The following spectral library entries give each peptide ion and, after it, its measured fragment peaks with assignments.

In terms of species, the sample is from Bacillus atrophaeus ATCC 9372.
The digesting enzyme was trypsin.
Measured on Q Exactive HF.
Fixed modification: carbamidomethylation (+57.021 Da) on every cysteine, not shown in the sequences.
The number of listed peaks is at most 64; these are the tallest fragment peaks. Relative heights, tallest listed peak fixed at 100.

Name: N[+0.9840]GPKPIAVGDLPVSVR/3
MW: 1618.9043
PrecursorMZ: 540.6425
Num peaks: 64
120.081 14
129.102 11
130.086 4
136.076 8
143.118 4 int(AV-CO)
147.113 3
157.133 4
169.133 8
171.112 4 int(AV)
175.118 18 y1
183.148 4
187.107 4 int(VS)
199.180 34
201.123 4
217.136 16
226.157 6 int(PK)
227.174 28
270.109 4 b3
272.121 9 int(VGD)
279.174 22 y5²⁺
282.179 4 int(PIA)
300.061 5
301.059 7
302.057 3
303.063 5
313.194 4
358.214 6
359.239 5
361.220 11 y3
389.727 4 b8²⁺
393.192 11
398.208 5 b4
404.189 5
418.187 7
419.030 4
460.287 12 y4
476.728 12
508.215 7
524.749 4
531.769 6
532.264 10
557.339 100 y5
602.325 9
608.339 10 b6
609.263 37
611.253 4
621.797 4
646.935 3
670.422 11 y6
679.376 42 b7
695.307 7
722.347 33
730.299 4
778.443 7 b8
785.453 7 y7
835.468 6 b9
842.462 17 y8
853.390 56
861.044 4
950.488 31 b10
952.477 4
966.468 5
967.489 4
1269.447 3
ID confidence: secure